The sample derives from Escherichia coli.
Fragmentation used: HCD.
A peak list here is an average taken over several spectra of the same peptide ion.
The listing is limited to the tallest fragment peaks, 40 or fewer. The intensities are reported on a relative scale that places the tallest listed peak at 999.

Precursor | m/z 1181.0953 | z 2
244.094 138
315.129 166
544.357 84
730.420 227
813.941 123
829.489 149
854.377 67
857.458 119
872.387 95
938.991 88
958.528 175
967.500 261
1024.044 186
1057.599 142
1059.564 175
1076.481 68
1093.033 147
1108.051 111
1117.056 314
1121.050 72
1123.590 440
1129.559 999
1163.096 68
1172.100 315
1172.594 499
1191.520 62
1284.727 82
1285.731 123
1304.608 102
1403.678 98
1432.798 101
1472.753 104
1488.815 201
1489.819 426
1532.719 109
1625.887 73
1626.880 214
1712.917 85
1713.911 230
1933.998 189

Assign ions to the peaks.
1172.59 precursor-NH3++, 1123.59 y21++, 1489.82 y13, 1172.10 precursor-H2O++, 967.50 y17++, 1713.91 y15, 730.42 y6, 1626.88 y14, 1934.00 y17, 1024.04 y18++, 958.53 y8, 1059.56 y19++, 315.13 b4, 829.49 y7, 1057.60 y9, 244.09 b3, 1285.73 y11, 813.94 y14++, 857.46 y15++, 1108.05 b21++, 1532.72 b15, 1304.61 b13, 1432.80 y12, 1403.68 b14, 872.39 b9, 938.99 y16++, 544.36 y4, 1076.48 b11, 854.38 b9-H2O, 1191.52 b12

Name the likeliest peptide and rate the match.
- DGAALGYSHGFN[Deamidated]IVEVGEQIRK | 0.99

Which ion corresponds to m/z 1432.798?
The peak at m/z 1432.798 is y12: the last 12 residues (FNIVEVGEQIRK), charge 1+.

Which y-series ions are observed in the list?
y4, y6, y7, y8, y9, y11, y12, y13, y14, y15, y16, y17, y18, y19 and y21.

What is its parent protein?
Ketol-acid reductoisomerase (NADP(+)) (ilvC, P05793), residues 124 to 145.